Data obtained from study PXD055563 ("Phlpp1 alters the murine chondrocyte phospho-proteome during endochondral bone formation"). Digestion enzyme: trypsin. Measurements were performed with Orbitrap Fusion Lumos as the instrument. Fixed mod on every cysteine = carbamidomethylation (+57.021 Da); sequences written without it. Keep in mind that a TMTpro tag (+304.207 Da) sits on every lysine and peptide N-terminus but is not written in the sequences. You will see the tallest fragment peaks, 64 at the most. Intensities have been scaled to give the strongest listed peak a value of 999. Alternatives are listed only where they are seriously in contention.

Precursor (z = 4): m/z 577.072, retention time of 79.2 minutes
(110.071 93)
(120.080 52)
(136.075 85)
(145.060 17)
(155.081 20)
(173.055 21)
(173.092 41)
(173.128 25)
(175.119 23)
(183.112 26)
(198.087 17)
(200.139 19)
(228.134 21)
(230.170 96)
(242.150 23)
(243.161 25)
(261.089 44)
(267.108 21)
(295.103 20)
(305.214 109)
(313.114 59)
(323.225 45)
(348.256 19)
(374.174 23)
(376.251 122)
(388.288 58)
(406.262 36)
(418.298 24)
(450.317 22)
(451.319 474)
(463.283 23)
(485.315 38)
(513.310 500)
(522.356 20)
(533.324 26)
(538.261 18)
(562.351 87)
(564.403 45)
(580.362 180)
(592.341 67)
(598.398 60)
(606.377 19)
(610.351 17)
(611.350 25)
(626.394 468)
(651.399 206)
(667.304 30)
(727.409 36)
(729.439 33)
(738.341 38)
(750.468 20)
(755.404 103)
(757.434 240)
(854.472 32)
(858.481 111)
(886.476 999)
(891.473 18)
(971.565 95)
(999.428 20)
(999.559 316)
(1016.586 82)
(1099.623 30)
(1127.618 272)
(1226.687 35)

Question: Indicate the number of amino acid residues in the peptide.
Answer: Residue count: 16.

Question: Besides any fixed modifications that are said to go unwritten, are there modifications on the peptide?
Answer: Negative.

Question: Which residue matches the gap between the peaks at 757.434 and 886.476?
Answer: They sit 129.042 apart, and that matches glutamate (E) (residue mass 129.043).

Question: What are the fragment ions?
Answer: 886.48 [b5], 513.31 [b2], 451.32 [y1], 626.39 [b3], 999.56 [b6], 1127.62 [b7], 757.43 [b4], 651.40 [y3], 580.36 [y2], 376.25 [b1], 858.48 [a5], 305.21 [whole tag], 971.57 [a6], 110.07 [Imm-H], 562.35 [y2-H2O], 598.40 [a3], 261.09 [int ME], 485.32 [a2], 1226.69 [b8], 729.44 [a4], 1099.62 [a7], 242.15 [int IQ], 374.17 [int LME], 228.13 [int QV], 750.47 [y4], 348.26 [a1], 200.14 [int QV-CO]

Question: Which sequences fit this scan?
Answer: AHLMEIQVNGGTVAEK, very likely

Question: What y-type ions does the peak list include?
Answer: y1, y2, y3 and y4.